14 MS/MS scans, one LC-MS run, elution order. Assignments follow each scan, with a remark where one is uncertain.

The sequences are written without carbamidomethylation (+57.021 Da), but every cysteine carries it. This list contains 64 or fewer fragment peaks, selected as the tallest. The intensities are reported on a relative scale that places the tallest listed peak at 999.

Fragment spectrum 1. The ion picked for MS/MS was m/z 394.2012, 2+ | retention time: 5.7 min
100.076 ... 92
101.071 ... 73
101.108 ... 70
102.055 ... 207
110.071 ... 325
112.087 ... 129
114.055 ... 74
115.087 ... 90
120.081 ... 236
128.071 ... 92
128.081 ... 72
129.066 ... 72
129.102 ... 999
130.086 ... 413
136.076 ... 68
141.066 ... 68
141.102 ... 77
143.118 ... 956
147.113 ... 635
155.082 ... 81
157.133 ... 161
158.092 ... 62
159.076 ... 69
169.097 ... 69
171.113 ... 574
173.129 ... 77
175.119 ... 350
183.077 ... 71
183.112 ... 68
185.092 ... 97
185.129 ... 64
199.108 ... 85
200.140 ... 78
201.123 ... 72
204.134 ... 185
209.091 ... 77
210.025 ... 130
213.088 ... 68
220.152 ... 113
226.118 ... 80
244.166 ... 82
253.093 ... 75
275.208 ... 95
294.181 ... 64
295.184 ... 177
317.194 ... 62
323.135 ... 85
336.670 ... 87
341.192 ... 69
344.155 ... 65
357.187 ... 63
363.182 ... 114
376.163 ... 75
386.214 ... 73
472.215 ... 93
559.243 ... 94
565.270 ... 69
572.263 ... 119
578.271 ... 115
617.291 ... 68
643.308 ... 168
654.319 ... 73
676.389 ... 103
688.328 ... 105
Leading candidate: not identified

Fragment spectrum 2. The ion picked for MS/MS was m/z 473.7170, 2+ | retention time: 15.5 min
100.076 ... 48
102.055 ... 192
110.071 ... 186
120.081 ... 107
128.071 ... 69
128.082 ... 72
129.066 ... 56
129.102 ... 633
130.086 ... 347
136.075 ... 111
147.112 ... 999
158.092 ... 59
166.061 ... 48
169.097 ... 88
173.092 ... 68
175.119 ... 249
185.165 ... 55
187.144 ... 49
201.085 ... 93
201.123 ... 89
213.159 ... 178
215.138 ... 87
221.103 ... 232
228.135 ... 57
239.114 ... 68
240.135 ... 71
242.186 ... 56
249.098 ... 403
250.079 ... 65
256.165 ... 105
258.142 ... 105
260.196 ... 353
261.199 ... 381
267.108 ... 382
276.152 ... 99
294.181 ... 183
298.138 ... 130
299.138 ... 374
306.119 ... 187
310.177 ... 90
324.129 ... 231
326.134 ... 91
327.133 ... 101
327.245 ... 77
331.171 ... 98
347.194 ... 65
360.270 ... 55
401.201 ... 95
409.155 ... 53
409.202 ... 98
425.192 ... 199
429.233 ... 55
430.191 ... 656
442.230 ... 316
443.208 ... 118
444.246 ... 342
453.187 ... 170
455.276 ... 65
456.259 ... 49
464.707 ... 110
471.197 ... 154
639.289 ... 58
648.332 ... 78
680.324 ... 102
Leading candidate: none found

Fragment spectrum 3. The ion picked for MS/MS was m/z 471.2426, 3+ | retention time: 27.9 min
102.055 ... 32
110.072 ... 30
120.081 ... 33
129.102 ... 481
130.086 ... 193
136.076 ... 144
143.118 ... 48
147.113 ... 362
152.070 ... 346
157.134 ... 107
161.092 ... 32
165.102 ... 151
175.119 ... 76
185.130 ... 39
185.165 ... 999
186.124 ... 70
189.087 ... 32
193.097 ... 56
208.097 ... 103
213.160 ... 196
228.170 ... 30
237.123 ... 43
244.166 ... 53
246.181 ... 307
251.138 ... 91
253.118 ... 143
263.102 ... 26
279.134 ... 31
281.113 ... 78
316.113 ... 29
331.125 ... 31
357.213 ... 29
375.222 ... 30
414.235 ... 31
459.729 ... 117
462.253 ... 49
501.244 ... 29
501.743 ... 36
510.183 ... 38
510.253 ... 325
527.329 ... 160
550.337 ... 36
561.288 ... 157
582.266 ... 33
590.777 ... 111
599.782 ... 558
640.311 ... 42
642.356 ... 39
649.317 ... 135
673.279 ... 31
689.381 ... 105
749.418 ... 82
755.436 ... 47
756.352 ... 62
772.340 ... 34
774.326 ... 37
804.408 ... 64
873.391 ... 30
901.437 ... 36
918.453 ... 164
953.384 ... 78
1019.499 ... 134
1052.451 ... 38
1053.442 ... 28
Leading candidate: VKEHNEMQQIR (45%); or none of these (55%)
Assigned peaks: 102.055 [imm. E]; 110.072 [imm. H]; 175.119 [y1]; 228.170 [b2]; 357.213 [b3]; 459.729 [y7^2]; 804.408 [y6]; 901.437 [y7-17]; 918.453 [y7]

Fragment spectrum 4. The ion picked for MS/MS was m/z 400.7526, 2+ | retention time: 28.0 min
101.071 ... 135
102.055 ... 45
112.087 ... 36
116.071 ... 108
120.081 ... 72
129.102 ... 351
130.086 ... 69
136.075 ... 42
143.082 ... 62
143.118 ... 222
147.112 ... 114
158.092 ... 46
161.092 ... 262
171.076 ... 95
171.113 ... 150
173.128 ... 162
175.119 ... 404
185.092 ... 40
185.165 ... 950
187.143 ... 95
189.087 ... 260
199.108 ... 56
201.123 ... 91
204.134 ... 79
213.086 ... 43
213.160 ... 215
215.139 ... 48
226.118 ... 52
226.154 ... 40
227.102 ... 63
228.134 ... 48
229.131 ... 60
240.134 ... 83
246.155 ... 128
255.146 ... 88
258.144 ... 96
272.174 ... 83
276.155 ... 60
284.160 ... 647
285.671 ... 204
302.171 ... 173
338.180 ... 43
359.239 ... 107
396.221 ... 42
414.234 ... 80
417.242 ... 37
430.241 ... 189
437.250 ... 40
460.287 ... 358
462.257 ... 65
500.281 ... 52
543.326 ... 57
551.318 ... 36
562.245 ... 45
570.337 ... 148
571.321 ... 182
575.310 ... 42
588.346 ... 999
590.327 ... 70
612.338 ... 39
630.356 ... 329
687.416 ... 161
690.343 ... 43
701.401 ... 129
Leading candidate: LVQTIAR (98%)
Calculated monoisotopic mass: 799.4916 Da; Order taken from the database: none
Assigned peaks: 101.071 [imm. Q]; 112.087 [imm. R-17]; 158.092 [y1-17]; 175.119 [y1]; 185.165 [a2]; 187.143 [int(TI-28)]; 213.160 [b2]; 215.139 [int(TI)]; 228.134 [int(VQ)]; 229.131 [y2-17]; 246.155 [y2]; 285.671 [y5-18^2]; 359.239 [y3]; 414.234 [int(QTIA)]; 460.287 [y4]; 570.337 [y5-18]; 571.321 [y5-17]; 588.346 [y5]; 687.416 [y6]

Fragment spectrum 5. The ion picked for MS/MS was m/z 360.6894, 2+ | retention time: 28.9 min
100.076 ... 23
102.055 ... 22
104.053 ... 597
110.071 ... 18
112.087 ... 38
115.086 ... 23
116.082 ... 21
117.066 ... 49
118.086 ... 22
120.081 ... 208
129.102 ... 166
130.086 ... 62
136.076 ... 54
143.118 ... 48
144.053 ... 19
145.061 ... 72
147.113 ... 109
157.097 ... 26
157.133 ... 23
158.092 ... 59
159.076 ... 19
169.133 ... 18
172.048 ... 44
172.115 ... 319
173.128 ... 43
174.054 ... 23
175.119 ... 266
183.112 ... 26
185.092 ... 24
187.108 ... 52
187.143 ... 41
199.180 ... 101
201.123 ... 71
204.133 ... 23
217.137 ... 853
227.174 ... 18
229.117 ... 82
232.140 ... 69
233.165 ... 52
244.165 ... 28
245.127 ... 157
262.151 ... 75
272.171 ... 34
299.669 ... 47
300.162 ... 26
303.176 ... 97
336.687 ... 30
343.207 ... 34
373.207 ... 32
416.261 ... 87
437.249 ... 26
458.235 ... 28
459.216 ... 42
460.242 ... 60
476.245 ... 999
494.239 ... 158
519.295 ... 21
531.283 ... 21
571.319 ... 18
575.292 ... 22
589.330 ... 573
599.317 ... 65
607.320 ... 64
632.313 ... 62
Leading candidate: unknown

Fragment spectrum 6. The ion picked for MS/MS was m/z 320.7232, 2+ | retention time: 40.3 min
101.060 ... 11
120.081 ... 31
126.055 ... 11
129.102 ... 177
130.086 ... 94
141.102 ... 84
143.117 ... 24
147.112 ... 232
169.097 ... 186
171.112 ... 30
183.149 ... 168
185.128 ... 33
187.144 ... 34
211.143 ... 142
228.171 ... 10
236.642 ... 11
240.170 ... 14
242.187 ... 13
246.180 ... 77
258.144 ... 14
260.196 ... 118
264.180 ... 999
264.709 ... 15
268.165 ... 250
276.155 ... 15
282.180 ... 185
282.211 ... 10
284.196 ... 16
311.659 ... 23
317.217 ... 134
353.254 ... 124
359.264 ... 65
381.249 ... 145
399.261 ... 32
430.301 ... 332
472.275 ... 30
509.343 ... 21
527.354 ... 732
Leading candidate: none found

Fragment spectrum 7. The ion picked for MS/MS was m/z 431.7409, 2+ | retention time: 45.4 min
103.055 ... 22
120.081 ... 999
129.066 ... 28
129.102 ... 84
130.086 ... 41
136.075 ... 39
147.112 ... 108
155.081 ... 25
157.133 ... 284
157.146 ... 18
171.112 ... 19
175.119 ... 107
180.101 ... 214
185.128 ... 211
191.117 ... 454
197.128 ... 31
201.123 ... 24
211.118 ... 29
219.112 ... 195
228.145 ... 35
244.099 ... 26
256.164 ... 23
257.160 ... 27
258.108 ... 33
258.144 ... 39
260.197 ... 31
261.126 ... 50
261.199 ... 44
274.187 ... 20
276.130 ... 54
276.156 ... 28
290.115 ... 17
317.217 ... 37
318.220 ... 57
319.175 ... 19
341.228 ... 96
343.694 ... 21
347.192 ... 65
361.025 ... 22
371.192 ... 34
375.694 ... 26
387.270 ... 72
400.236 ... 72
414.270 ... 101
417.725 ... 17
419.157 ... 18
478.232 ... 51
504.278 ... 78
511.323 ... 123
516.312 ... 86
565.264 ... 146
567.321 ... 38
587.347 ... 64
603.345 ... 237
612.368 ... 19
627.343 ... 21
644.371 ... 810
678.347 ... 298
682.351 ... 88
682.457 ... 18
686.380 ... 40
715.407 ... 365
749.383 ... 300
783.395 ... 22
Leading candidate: FAGAEIVR (95%)
Calculated monoisotopic mass: 861.4709 Da; Order taken from the database: none
Assigned peaks: 120.081 [imm. F]; 129.066 [int(AG)]; 175.119 [y1]; 191.117 [a2]; 219.112 [b2]; 257.160 [y2-17]; 258.108 [int(GAE)]; 274.187 [y2]; 276.130 [b3]; 371.192 [int(GAEI)]; 387.270 [y3]; 516.312 [y4]; 587.347 [y5]; 627.343 [y6-17]; 644.371 [y6]; 715.407 [y7]
Probably mixed in: ARLPEDTPPGLK, 3+, precursor 431.91. Ions: 147.112 [y1]; 228.145 [b2]; 260.197 [y2]; 317.217 [y3]; 341.228 [b3]; 414.270 [y4]; 511.323 [y5]; 567.321 [b5]; 612.368 [y6]; 682.351 [b6]; 783.395 [b7]

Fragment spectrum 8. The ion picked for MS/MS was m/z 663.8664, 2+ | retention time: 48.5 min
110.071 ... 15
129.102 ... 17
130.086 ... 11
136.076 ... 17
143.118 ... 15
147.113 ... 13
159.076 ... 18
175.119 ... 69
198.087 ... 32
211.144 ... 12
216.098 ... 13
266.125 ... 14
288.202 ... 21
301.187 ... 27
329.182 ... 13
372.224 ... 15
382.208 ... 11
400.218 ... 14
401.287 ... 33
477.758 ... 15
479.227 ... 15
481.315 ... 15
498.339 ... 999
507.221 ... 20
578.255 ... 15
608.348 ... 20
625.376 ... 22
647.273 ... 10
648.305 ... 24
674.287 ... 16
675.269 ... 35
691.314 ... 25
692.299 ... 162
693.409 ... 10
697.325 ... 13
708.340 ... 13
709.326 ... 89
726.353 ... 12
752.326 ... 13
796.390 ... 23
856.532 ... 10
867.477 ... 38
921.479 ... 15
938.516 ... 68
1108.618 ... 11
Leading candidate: no peptide assigned

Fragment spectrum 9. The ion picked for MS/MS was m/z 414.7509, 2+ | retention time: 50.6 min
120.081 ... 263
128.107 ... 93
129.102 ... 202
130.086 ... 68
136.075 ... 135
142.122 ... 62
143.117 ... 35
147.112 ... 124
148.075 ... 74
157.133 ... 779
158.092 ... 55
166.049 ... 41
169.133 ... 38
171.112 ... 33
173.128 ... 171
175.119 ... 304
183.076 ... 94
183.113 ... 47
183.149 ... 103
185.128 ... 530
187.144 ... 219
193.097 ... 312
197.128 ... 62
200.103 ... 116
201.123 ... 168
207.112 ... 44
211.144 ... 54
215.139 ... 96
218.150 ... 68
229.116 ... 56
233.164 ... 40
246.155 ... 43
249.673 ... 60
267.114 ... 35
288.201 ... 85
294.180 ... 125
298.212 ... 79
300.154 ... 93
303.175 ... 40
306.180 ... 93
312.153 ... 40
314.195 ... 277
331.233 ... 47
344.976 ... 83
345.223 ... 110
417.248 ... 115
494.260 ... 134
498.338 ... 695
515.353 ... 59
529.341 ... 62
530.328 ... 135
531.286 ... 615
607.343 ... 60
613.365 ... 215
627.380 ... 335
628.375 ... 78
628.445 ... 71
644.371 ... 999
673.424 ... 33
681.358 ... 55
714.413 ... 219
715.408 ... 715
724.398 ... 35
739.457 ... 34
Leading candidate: LALDAVAR (85%); or none of these (15%)
Calculated monoisotopic mass: 827.4865 Da; Order taken from the database: D4-A5
Assigned peaks: 143.117 [int(AV-28)]; 157.133 [a2]; 158.092 [y1-17]; 171.112 [int(AV)]; 175.119 [y1]; 185.128 [b2]; 201.123 [int(LD-28)]; 229.116 [int(LD)]; 246.155 [y2]; 298.212 [b3]; 300.154 [int(ALD)]; 345.223 [y3]; 531.286 [y5]; 644.371 [y6]; 715.408 [y7]

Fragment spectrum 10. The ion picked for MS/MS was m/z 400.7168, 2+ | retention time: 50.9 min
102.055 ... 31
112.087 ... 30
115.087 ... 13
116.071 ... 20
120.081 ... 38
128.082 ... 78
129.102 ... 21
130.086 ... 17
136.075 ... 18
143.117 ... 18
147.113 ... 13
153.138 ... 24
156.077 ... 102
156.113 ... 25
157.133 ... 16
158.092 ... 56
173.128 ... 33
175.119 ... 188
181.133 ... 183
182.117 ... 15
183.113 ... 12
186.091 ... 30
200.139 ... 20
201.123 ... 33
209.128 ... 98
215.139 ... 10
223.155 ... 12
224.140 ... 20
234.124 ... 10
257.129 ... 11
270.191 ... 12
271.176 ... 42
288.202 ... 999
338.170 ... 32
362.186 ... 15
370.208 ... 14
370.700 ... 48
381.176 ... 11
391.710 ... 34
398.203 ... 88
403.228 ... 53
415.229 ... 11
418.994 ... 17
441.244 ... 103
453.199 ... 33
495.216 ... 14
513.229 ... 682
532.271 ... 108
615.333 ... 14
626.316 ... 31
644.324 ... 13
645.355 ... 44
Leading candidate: no peptide assigned

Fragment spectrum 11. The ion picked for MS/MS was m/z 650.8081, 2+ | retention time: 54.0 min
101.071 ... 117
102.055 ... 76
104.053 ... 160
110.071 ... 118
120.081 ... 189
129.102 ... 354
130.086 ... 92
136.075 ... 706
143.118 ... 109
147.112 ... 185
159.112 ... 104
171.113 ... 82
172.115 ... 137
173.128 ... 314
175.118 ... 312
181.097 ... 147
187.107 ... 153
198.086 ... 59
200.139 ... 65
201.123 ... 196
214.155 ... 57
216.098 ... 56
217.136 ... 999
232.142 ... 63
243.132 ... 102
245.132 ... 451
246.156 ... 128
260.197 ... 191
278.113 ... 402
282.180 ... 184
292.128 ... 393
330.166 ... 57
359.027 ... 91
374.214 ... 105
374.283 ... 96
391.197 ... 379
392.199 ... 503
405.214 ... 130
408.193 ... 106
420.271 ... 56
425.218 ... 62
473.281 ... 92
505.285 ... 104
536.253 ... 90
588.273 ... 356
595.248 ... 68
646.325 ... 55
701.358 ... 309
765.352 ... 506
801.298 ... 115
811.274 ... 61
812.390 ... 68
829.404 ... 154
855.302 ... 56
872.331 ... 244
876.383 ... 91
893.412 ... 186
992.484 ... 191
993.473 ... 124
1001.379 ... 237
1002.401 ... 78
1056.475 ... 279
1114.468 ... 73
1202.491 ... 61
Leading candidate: MIYQLGSEM(ox)GR (70%); or none of these (30%)
Assigned peaks: 101.071 [imm. Q]; 102.055 [imm. E]; 104.053 [imm. M]; 136.075 [imm. Y]; 175.118 [y1]; 217.136 [a2]; 232.142 [y2]; 245.132 [b2]; 405.214 [int(IYQ)]; 408.193 [b3]; 536.253 [b4]; 588.273 [y6-64]; 595.248 [y5]; 701.358 [y7-64]; 765.352 [y7]; 876.383 [y8-17]; 893.412 [y8]; 1056.475 [y9]

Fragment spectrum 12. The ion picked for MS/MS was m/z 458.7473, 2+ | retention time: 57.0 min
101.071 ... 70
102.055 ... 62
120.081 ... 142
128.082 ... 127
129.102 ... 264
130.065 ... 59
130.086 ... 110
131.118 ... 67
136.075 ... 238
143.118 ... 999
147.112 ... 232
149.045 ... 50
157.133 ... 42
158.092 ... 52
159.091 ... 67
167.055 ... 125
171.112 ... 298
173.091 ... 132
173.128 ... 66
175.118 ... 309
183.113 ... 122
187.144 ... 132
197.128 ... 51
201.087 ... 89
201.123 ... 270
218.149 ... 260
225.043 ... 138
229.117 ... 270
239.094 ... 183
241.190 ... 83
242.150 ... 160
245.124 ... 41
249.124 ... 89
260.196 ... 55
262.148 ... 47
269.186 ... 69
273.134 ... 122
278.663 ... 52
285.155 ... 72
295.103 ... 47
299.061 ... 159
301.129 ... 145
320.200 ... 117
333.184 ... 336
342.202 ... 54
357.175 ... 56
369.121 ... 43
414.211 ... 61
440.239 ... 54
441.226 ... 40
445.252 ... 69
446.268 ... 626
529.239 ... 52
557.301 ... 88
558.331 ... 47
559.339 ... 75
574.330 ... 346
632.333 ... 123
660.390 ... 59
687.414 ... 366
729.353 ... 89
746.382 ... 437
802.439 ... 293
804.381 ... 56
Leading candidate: AVNWLDAK (85%); or none of these (15%)
Calculated monoisotopic mass: 915.4814 Da; Order taken from the database: A1-V2, W4-D6
Assigned peaks: 129.102 [y1-18]; 130.086 [y1-17]; 143.118 [a2]; 147.112 [y1]; 159.091 [imm. W]; 171.112 [b2]; 201.123 [y2-17]; 218.149 [y2]; 285.155 [b3]; 414.211 [int(NWL)]; 529.239 [int(NWLD)]; 632.333 [y5]; 729.353 [y6-17]; 746.382 [y6]
Probably mixed in: LDLQIASR, 2+, precursor 458.27. Ions: 175.118 [y1]; 229.117 [b2]; 262.148 [y2]; 342.202 [b3]; 446.268 [y4]; 574.330 [y5]; 687.414 [y6]; 802.439 [y7]

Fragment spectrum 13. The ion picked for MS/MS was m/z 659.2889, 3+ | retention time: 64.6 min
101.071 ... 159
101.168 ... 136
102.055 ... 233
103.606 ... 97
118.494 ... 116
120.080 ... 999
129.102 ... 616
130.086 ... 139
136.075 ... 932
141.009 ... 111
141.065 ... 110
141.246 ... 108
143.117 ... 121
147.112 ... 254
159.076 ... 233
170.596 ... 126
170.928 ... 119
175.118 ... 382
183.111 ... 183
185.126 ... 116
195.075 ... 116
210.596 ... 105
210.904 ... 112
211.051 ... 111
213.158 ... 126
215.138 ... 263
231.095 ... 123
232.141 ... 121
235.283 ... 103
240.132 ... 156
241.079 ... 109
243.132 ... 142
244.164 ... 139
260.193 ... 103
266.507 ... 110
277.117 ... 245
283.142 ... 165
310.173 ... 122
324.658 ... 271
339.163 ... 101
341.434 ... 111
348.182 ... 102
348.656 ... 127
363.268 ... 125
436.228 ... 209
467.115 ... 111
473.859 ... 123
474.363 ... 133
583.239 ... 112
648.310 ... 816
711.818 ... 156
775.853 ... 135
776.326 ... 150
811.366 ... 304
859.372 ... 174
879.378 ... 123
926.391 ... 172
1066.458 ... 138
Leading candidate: EEFEKMQQDYPDNFR (90%)
Calculated monoisotopic mass: 1974.8418 Da; Order taken from the database: F3-Q8, P11-D12, N13-F14
Assigned peaks: 101.071 [imm. Q]; 102.055 [a1]; 120.080 [imm. F]; 136.075 [imm. Y]; 175.118 [y1]; 231.095 [a2]; 241.079 [b2-18]; 277.117 [int(EF)]; 324.658 [y5^2]; 436.228 [y3]; 583.239 [b9^2]; 648.310 [y5]; 776.326 [b6-18]; 811.366 [y6]; 859.372 [y13^2]; 926.391 [y7]

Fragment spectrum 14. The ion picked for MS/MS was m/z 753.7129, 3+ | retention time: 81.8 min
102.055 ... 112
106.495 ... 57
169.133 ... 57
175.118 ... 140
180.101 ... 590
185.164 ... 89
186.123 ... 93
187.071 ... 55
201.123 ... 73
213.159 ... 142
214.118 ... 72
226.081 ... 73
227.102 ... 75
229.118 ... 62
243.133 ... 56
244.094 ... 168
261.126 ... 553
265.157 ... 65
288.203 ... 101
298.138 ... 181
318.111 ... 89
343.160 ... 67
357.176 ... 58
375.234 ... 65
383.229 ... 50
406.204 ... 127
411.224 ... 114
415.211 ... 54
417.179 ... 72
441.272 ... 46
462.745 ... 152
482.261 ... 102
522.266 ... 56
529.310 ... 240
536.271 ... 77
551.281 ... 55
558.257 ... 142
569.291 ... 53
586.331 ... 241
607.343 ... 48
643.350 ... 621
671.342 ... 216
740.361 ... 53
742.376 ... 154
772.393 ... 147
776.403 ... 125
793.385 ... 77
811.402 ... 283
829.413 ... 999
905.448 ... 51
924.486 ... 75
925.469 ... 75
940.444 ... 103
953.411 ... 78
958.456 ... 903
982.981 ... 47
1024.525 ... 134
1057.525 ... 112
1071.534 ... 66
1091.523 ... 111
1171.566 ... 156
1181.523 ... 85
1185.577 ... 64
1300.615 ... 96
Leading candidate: none found

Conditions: In terms of species, the sample is from Marchantia polymorpha. Sample details: run type: fraction series; material: thallus with rhizoids; pooled conditions: Tak-1, Tak-2, Mpfer-1, Mpmri-1; extract: strong cation exchange fractionation; fraction: SCX fraction 7. Peptides were produced with trypsin as the protease. Peptides were fragmented with HCD and the spectra were recorded on Q Exactive Plus.